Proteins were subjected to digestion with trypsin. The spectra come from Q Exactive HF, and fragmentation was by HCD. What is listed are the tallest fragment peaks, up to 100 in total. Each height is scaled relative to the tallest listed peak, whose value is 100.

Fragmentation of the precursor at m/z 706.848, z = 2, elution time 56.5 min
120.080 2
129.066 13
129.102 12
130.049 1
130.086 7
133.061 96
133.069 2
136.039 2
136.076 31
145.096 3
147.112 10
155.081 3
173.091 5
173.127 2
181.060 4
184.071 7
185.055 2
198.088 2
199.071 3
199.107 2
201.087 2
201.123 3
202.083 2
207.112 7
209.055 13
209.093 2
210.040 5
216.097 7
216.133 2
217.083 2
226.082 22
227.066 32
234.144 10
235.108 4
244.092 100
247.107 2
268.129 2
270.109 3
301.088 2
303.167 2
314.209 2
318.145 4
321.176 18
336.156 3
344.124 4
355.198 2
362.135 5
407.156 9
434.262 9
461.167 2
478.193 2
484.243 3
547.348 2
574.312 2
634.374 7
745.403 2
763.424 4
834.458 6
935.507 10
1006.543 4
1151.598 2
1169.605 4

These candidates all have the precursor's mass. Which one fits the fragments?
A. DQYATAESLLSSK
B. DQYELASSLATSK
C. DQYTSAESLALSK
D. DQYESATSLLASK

A. Matched ions (b and y): 14 for A, 6 for B, 6 for C and 6 for D.

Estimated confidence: 99%
Peak labels:
* 244.092 = b(2)
* 227.066 = b(2)-NH3
* 136.076 = immonium Y
* 226.082 = b(2)-H2O
* 321.176 = y(3)
* 129.102 = y(1)-H2O
* 147.112 = y(1)
* 234.144 = y(2)
* 935.507 = y(9)
* 407.156 = b(3)
* 434.262 = y(4)
* 130.086 = y(1)-NH3
* 634.374 = y(6)
* 207.112 = int YA-CO
* 216.097 = a(2)
* 834.458 = y(8)
* 173.091 = int AT
* 763.424 = y(7)
* 1006.543 = y(10)
* 1169.605 = y(11)
* 235.108 = int YA
* 318.145 = int YAT-H2O
* 155.081 = int AT-H2O
* 199.071 = int ES-H2O
* 201.123 = int SL
* 336.156 = int YAT
* 145.096 = int AT-CO
* 201.087 = int AE
* 216.133 = y(2)-H2O
* 303.167 = y(3)-H2O
* 1151.598 = y(11)-H2O
* 314.209 = int SLL
* 461.167 = b(4)-NH3
* 478.193 = b(4)
* 547.348 = y(5)
* 173.127 = int SL-CO
* 217.083 = int ES
* 745.403 = y(7)-H2O